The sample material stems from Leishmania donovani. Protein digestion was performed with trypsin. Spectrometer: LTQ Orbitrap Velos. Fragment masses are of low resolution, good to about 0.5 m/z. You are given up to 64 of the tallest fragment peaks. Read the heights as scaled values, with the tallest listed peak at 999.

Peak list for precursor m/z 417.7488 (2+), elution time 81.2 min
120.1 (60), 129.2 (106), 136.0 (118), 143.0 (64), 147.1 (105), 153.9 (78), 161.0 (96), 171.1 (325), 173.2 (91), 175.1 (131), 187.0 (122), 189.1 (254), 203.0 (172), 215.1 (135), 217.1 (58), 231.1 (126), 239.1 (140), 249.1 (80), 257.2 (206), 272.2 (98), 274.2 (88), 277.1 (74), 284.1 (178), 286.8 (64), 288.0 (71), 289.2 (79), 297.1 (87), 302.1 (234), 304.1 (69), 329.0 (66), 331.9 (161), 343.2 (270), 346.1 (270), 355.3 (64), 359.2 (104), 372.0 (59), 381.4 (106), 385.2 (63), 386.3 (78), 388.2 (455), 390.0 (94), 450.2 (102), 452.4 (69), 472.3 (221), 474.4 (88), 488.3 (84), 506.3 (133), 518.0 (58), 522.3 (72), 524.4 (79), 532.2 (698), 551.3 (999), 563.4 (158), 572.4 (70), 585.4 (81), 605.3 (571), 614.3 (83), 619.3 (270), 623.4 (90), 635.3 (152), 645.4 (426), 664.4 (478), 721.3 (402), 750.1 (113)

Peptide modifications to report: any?
Modifications to report: none.

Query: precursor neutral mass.
Mass (neutral) 833.483 Da, computed as (m/z − 1.00728) × 2.

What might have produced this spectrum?
* LGLYNVR (confidence 99%)

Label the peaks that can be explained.
y4 (551.3), y5 (664.4), y3 (388.2), y6 (721.3), b2 (171.1), b3 (284.1), y1 (175.1), imm Y (136.0), y2 (274.2), a2 (143.0)